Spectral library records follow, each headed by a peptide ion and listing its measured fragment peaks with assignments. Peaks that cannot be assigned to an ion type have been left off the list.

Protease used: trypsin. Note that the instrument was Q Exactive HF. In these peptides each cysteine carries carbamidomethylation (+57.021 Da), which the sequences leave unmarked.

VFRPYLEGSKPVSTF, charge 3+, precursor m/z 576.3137
120.081;100 = immonium F,
136.076;19 = immonium Y,
166.087;64 = y1,
169.134;38 = internal-PV-CO,
171.077;3 = internal-ST-H2O,
187.108;4 = internal-VS,
189.088;7 = internal-ST,
197.129;17 = internal-PV,
216.134;4 = internal-SK,
219.150;8 = a2,
233.129;5 = internal-PY-CO,
249.123;4 = y2-H2O,
249.160;6 = internal-YL-CO,
261.124;4 = internal-PY,
266.151;5 = internal-PVS-H2O,
267.134;13 = y2,
277.156;3 = internal-YL,
284.161;9 = internal-PVS,
385.209;4 = internal-PVST,
403.247;15 = b3,
550.289;12 = y5,
635.369;12 = a5,
663.363;32 = b5,
678.380;3 = y6,
748.455;12 = a6,
776.447;18 = b6,
822.439;8 = y8,
877.492;4 = a7,
905.494;10 = b7,
951.487;3 = y9,
962.515;4 = b8,
1021.556;5 = a9,
1031.536;4 = b9-H2O,
1049.547;11 = b9,
1177.642;8 = b10
Match confidence: 0.99